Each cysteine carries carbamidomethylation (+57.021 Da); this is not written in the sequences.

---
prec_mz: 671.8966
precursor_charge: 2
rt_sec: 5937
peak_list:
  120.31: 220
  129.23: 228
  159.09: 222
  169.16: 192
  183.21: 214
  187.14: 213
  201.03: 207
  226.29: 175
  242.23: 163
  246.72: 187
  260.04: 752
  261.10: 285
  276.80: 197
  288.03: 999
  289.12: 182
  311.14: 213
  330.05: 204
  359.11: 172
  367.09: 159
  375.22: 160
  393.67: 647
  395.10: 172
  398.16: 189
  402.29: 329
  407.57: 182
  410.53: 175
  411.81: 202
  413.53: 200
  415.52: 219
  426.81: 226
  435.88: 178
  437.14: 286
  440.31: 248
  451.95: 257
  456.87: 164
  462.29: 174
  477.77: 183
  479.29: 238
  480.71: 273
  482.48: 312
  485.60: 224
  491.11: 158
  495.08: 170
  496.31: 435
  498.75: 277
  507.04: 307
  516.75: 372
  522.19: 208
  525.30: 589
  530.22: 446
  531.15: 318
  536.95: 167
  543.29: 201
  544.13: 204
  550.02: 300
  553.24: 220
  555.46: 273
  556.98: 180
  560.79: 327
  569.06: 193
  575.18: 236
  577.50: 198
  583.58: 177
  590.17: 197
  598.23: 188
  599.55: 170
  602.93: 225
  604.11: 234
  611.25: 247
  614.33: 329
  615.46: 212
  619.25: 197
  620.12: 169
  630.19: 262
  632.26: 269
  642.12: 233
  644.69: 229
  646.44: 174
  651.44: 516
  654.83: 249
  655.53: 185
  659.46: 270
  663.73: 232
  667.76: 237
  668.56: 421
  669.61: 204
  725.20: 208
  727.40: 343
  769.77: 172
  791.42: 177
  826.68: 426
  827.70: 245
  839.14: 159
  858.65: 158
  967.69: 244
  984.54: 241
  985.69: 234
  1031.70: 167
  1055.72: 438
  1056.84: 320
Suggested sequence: TWAGTVLAALALR (secure)
Error: +1.3 ppm; Explained intensity: 22%; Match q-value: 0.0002; Residues whose order the peaks leave open: T1-W2, A3-T5, A9-R13
Marked peaks: y5+ 543.29, y6+ 614.33, y7+ 727.40, y8+ 826.68, y11+ 1055.72, y5-H2O+ 525.30, b4-H2O+ 398.16, b6-H2O+ 598.23, a2+ 260.04, b2+ or y2+ 288.03, b3+ or y3+ 359.11, y10+ or b10+ 984.54, Imm-W 159.09, y8+ isotope 827.70, y11+ isotope 1056.84

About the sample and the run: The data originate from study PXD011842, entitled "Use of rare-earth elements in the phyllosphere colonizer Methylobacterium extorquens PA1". Sampled organism(s): Methylorubrum extorquens PA1. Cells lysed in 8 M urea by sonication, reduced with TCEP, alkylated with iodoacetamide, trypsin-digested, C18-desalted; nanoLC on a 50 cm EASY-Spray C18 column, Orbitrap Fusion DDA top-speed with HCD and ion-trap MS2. Sample conditions: strain: PA1; material: bacterial cells; setting: in planta (Arabidopsis thaliana phyllosphere). The protease used was trypsin. Which instrument and fragmentation? Orbitrap Fusion and HCD. Expect fragment mass errors of up to 0.5 m/z.